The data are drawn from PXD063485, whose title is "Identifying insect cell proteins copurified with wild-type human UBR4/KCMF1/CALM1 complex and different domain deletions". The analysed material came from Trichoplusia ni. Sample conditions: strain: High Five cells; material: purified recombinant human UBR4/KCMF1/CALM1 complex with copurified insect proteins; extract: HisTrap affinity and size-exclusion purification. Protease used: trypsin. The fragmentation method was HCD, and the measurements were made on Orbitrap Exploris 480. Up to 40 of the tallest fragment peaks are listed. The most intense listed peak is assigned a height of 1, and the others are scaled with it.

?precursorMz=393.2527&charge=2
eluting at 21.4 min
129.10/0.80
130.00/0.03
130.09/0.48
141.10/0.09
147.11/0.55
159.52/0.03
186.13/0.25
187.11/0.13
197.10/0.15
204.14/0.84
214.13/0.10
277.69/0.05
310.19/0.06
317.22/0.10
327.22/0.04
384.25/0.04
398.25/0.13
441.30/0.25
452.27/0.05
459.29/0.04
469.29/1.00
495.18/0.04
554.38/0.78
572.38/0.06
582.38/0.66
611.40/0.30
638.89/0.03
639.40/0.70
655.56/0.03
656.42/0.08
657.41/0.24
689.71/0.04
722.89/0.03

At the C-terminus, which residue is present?
That is lysine (K).

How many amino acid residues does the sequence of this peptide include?
It contains 8 residues.

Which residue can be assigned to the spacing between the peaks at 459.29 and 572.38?
Peak-to-peak difference 113.09; matches leucine or isoleucine (L/I), residue mass 113.08.

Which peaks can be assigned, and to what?
147.11 (y1+), 204.14 (y2+), 317.22 (y3+), 459.29 (y5+), 572.38 (y6+), 214.13 (b2+), 327.22 (b3+), 398.25 (b4+), 469.29 (b5+), 582.38 (b6+), 639.40 (b7+), 129.10 (y1-H2O+), 130.09 (y1-NH3+), 186.13 (y2-H2O+), 187.11 (y2-NH3+), 197.10 (b2-NH3+), 310.19 (b3-NH3+), 452.27 (b5-NH3+), 441.30 (a5+), 554.38 (a6+), 611.40 (a7+), 384.25 (p-H2O++)

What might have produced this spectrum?
GRLAALGK
ID confidence: 99%
Not ruled out: -

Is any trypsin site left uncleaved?
1: after R2.

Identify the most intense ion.
The ion observed at m/z 469.29 is b5+. It represents the first 5 residues (GRLAA), charge 1+.